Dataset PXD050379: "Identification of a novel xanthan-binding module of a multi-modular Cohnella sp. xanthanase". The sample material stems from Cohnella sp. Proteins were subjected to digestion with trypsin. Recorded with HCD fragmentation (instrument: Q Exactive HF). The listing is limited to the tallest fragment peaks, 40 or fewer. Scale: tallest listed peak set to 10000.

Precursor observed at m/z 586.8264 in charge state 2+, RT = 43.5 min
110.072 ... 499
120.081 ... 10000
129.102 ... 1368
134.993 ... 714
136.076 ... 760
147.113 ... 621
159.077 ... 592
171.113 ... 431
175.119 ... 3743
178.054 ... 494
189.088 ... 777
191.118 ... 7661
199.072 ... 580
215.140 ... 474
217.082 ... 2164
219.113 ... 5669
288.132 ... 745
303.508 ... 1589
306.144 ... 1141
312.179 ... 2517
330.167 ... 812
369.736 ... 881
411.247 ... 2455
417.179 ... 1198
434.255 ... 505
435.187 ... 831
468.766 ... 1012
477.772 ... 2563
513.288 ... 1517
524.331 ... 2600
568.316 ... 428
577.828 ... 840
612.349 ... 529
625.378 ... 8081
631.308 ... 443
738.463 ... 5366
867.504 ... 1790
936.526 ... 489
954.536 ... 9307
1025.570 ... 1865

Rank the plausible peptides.
- FASELTLVHR | 0.99

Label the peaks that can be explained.
y1+ at 175.119; y2+ at 312.179; y3+ at 411.247; y4+ at 524.331; y5+ at 625.378; y6+ at 738.463; y6++ at 369.736; y7+ at 867.504; y7++ at 434.255; y8+ at 954.536; y8++ at 477.772; y9+ at 1025.570; y9++ at 513.288; b2+ at 219.113; b3+ at 306.144; b4+ at 435.187; y8-H2O+ at 936.526; y8-H2O++ at 468.766; b3-H2O+ at 288.132; b4-H2O+ at 417.179; b6-H2O+ at 631.308; a2+ at 191.118; int(AS) at 159.077; int(SE-CO) at 189.088; int(SE-H2O) at 199.072; int(LT) at 215.140; int(SE) at 217.082; int(SEL) at 330.167; imm H at 110.072; imm F at 120.081

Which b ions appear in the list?
b2, b3 and b4.